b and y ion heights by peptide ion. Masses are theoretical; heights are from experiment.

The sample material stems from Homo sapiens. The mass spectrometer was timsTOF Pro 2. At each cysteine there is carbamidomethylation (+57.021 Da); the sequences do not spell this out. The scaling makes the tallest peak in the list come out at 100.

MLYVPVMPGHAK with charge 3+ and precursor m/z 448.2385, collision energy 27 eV
[218.150, 59%] y2;[245.132, 39%] b2;[255.145, 56%] y5^2+;[355.209, 58%] y3;[408.195, 71%] b3;[412.230, 27%] y4;
[418.726, 49%] y8^2+;[507.264, 43%] b4;[509.283, 100%] y5;[604.316, 21%] b5;[640.324, 87%] y6;[703.385, 10%] b6;
[739.392, 22%] y7;[836.445, 50%] y8;[935.513, 9%] y9

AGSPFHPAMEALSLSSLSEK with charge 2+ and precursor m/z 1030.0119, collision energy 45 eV
[276.155, 44%] y2;[460.219, 26%] b5;[597.278, 92%] b6;[650.336, 100%] y6;[694.331, 58%] b7;[896.408, 48%] b9

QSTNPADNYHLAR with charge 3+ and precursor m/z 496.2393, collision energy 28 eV
[246.156, 46%] y2;[330.185, 42%] y5^2+;[359.240, 63%] y3;[387.206, 73%] y6^2+;[431.188, 10%] b4;[444.720, 47%] y7^2+;
[480.238, 83%] y8^2+;[496.299, 47%] y4;[528.241, 59%] b5;[528.765, 100%] y9^2+;[585.786, 61%] y10^2+;[636.310, 46%] y11^2+;
[659.362, 67%] y5;[714.305, 39%] b7;[773.405, 42%] y6;[888.432, 10%] y7;[959.469, 43%] y8;[1056.522, 10%] y9

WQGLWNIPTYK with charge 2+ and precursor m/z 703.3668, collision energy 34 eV
[315.145, 75%] b2;[411.224, 62%] y3;[485.251, 27%] b4;[508.277, 100%] y4;[621.361, 30%] y5;[921.483, 12%] y7;
[1091.588, 11%] y9

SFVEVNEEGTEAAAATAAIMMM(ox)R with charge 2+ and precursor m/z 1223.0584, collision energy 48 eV
[322.154, 100%] y2;[463.219, 44%] b4;[562.287, 44%] b5;[584.235, 58%] y4;[768.357, 40%] y6;[805.373, 94%] b7;
[934.415, 76%] b8;[940.441, 74%] y8;[1011.478, 50%] y9;[1092.484, 46%] b10;[1224.590, 58%] y12

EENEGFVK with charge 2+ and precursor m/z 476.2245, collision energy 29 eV
[246.181, 53%] y2;[259.092, 37%] b2;[373.135, 9%] b3;[393.250, 8%] y3;[450.271, 78%] y4;[559.199, 37%] b5;
[579.314, 18%] y5;[693.357, 100%] y6;[822.399, 16%] y7

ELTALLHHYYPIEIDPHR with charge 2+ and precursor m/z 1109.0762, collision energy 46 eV
[409.231, 100%] y3;[528.303, 22%] b5;[637.342, 53%] y5;[778.446, 92%] b7;[1078.568, 25%] b9

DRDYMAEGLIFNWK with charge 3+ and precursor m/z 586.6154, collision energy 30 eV
[333.192, 96%] y2;[387.162, 48%] b3;[447.235, 52%] y3;[469.687, 58%] b8^2+;[550.226, 69%] b4;[594.303, 27%] y4;
[681.266, 100%] b5;[707.388, 28%] y5;[752.303, 54%] b6;[820.472, 30%] y6;[877.493, 47%] y7;[881.346, 37%] b7;
[938.367, 14%] b8;[1006.536, 49%] y8;[1051.451, 12%] b9

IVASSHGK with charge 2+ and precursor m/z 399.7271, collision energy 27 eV
[341.193, 52%] y3;[371.229, 6%] b4;[428.225, 31%] y4;[458.261, 13%] b5;[515.257, 28%] y5;[586.294, 100%] y6;
[652.341, 6%] b7;[685.363, 70%] y7